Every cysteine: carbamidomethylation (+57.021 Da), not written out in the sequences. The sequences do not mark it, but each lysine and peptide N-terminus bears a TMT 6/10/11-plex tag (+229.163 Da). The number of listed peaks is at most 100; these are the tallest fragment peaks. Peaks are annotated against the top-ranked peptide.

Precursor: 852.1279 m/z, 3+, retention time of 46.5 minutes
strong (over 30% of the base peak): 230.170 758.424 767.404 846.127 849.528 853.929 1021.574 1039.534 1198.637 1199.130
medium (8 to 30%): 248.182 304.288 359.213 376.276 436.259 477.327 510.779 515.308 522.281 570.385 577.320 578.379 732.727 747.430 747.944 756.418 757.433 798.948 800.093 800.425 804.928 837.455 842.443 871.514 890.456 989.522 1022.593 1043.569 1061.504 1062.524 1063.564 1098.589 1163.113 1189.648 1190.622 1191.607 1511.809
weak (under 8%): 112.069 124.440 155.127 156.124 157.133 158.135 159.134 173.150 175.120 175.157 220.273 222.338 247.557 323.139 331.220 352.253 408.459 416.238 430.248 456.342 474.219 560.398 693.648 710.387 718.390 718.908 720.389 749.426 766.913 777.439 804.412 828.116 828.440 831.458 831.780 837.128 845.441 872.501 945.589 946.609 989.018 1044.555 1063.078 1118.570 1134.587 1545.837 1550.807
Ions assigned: nothing assigned
Suggested sequence: no peptide assigned
Precursor neutral mass: 2553.362 Da

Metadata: Origin (species): Rattus norvegicus. Sample conditions: material: adenohypophysis; multiplexed conditions: negative control and GnRH (gonadorelin) treated. Protein cleavage by trypsin. Data were collected with HCD fragmentation on Q Exactive HF.